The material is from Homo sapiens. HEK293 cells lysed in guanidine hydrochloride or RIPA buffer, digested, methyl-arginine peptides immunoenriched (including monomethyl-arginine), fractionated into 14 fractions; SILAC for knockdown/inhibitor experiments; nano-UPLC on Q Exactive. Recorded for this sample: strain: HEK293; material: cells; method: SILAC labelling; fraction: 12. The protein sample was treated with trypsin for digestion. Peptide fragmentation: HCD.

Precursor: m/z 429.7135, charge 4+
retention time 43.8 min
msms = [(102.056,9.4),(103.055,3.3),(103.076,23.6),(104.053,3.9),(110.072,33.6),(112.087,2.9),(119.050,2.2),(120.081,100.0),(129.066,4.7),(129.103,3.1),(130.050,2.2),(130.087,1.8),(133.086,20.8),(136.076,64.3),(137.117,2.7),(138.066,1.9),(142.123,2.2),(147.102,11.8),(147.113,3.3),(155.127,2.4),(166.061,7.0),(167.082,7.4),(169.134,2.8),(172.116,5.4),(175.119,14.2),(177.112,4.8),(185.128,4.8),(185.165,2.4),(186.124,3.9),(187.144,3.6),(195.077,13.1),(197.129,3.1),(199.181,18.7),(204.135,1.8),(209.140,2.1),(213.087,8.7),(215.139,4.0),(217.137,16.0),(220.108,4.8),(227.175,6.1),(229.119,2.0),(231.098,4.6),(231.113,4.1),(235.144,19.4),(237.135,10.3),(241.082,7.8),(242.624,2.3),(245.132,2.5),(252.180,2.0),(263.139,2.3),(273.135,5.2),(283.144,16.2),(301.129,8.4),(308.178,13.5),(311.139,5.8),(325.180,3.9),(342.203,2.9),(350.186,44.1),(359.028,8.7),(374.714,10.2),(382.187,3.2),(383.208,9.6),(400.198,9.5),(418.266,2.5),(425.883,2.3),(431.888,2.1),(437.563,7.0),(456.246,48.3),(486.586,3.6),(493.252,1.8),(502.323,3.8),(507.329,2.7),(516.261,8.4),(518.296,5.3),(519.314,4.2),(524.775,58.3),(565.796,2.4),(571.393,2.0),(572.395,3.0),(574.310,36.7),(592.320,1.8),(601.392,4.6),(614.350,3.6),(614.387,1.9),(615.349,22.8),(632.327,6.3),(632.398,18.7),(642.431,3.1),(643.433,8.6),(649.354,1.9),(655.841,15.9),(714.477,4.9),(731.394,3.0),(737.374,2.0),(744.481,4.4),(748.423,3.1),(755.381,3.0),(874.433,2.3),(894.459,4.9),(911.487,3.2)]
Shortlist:
  EEFYVHYVGFNRR (prob. 0.99)
Modified residues: none
Calculated mass: 1714.8216 Da
Precursor mass error: +1.9 ppm
Order not fixed by the main ion series: G9-R12
Interpreted peaks:
* 102.056 = a1
* 110.072 = Imm-H
* 112.087 = Imm-R-NH3
* 120.081 = Imm-F
* 136.076 = Imm-Y
* 175.119 = y1
* 209.140 = int(VH-CO)
* 231.098 = a2
* 235.144 = int(YV-CO)
* 237.135 = int(VH)
* 241.082 = b2-H2O
* 263.139 = int(YV)
* 273.135 = int(HY-CO)
* 283.144 = int(FY-CO)
* 301.129 = int(HY)
* 311.139 = int(FY)
* 325.180 = y5(2+)
* 350.186 = y8(3+)
* 374.714 = y6(2+)
* 383.208 = y9(3+)
* 400.198 = int(YVH)
* 437.563 = y10(3+)
* 456.246 = y7(2+)
* 486.586 = y11(3+)
* 516.261 = y8-NH3(2+)
* 524.775 = y8(2+)
* 565.796 = y9-NH3(2+)
* 574.310 = y9(2+)
* 632.327 = y5-NH3
* 649.354 = y5
* 655.841 = y10(2+)
* 731.394 = y6-NH3
* 748.423 = y6
* 894.459 = y7-NH3
* 911.487 = y7